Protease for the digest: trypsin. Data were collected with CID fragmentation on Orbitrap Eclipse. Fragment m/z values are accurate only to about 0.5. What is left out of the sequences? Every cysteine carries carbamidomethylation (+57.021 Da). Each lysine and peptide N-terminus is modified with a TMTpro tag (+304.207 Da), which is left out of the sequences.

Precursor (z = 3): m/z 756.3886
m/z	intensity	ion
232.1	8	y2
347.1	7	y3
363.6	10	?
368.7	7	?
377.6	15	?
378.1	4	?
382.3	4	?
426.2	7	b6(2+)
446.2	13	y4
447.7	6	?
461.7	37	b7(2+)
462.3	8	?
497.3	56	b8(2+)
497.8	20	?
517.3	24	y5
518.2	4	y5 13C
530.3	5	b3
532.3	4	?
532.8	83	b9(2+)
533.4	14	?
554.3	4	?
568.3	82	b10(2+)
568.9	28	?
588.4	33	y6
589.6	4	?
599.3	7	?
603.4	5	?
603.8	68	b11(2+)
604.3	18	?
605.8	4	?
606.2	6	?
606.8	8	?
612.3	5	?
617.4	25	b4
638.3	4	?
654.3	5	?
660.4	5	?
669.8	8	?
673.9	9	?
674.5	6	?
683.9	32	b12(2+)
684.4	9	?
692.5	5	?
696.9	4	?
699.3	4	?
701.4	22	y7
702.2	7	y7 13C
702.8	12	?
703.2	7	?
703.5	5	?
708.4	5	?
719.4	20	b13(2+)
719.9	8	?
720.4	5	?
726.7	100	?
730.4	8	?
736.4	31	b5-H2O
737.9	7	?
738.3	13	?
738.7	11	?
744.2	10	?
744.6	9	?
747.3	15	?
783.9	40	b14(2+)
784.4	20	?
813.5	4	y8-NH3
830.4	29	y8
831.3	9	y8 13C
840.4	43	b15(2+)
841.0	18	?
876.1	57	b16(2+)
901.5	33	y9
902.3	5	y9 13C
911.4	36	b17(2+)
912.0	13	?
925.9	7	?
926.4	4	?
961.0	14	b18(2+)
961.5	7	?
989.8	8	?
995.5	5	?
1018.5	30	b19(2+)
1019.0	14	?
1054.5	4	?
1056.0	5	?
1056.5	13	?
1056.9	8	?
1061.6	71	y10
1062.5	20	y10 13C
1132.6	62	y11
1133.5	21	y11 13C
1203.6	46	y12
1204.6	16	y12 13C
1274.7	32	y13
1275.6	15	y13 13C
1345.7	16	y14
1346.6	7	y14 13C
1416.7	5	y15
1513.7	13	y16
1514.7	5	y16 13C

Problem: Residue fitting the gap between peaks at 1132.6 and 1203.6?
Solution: The gap comes to 71.0. The residue that fits is alanine (A), residue mass 71.0.

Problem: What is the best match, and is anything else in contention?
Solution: PAGSHPAAAAACAELAAVDGR, 0.99

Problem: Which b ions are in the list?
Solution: b3, b4, b6, b7, b8, b9, b10, b11, b12, b13, b14, b15, b16, b17, b18 and b19.

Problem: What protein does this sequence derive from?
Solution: Probable subtilase-type protease inhibitor (sti, A0A291Q0S2), residues 69 to 89.

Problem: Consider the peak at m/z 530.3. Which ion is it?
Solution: Peak m/z 530.3 -> b3: the first 3 residues (PAG), charge 1+.